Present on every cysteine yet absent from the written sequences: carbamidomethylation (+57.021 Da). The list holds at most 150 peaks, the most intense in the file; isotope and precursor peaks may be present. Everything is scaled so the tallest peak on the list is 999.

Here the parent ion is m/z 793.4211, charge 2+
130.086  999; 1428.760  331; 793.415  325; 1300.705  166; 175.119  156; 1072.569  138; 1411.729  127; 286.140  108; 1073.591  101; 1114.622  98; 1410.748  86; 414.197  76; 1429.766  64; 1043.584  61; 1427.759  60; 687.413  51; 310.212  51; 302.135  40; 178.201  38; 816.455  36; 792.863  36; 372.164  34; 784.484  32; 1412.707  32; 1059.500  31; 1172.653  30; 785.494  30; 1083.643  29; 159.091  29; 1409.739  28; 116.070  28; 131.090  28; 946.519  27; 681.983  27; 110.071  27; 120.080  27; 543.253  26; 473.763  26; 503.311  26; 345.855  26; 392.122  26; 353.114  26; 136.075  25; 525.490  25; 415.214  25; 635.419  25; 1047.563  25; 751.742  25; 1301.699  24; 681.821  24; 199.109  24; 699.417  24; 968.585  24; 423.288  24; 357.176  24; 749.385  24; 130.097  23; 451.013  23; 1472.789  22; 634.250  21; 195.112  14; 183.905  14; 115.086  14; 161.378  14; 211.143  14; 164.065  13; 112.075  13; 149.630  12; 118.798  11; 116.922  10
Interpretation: [+28.0313]-EQWANLEQLSAIR, 90%
Modified residues: dimethylation on the N-terminus
Chemical formula: C70H112N20O22
Calculated monoisotopic mass: 1584.8260 Da
Error: +1.0 ppm
Intensity explained: 64%
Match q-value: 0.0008
Observed mass: 1584.828 Da
Residues the ladder does not order: N5-L6, Q8-I12
Peak assignments:
130.086  a1+
131.090  a1+ 13C
159.091  imm(W)
175.119  y1+
286.140  b2+
357.176  int(NLE)
372.164  int(WAN)
543.253  b4+
687.413  y6+
793.415  precursor++
816.455  y7+
1043.584  y9+
1114.622  y10+
1300.705  y11+
1301.699  y11+ 13C
1410.748  y12-H2O+
1411.729  b12+
1428.760  y12+
1429.766  y12+ 13C

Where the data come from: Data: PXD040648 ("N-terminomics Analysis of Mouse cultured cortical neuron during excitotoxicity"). The material is from Mus musculus. The study asks which neuronal proteins are proteolytically processed during glutamate-induced excitotoxicity, using N-terminomics (TAILS) on cultured mouse cortical neurons. Untreated neurons and neurons treated with 100 µM glutamate, with or without 20 µM calpeptin, for 30 or 240 min were differentially dimethyl-labelled and combined 1:1, in three biological replicates. These runs appear to be fractions of a calpeptin plus glutamate, 240 min, replicate 3 mix. The sample: strain: C57BL/6; material: primary cortical neurons (embryonic, 7 days in vitro); medium: neurobasal medium with B27; extract: N-terminal peptide enrichment (TAILS); fraction: fraction 1. Peptides were produced with trypsin as the protease. Instrument and fragmentation method: LTQ Orbitrap, HCD.